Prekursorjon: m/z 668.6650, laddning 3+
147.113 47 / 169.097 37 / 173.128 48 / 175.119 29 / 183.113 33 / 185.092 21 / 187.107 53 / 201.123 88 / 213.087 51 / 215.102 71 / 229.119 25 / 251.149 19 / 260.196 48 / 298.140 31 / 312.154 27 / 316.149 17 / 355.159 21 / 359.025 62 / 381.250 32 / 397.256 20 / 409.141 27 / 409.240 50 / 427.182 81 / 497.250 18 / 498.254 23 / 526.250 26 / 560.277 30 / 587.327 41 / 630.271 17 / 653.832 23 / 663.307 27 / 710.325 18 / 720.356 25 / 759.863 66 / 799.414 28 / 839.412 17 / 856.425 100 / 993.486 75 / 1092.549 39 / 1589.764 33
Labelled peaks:
147.11: y1
260.20: y2
397.26: y3
587.33: y4
799.41: y6
856.43: y7
993.49: y8
497.25: y8++
1092.55: y9
653.83: y11++
759.86: y13++
1589.76: y14
215.10: b2
839.41: y7-NH3
187.11: a2
169.10: internal AP
173.13: internal IS-CO
183.11: internal IS-H2O
185.09: internal PD-CO
201.12: internal IS
213.09: internal PD
229.12: internal DI
251.15: internal HL
298.14: internal DIS-H2O
312.15: internal PDV
316.15: internal DIS
427.18: internal PDVD
526.25: internal PDVDV
663.31: internal PDVDVH
Proposed sequence: VDISAPDVDVHGPDW[+3.9949]HLK
Match probability: 90%
Modified residues: oxidation to kynurenine on W15 | Chemical formula: C89H134N24O29 | Precursor error: -0.8 ppm | Intensity explained: 78% | Cleavages seen: 12 of 17 | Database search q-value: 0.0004 | Protein's organism: Homo sapiens | Neutral mass: 2002.973 Da

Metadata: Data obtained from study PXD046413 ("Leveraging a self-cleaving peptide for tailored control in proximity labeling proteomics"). Sample: Homo sapiens. Sample conditions: material: cells; extract: streptavidin pull-down of biotinylated proteins. Proteins were digested with trypsin. Instrument for these spectra: Q Exactive HF. The peak lists were processed by MaxQuant, which moves fragments of known charge to their 1+ m/z.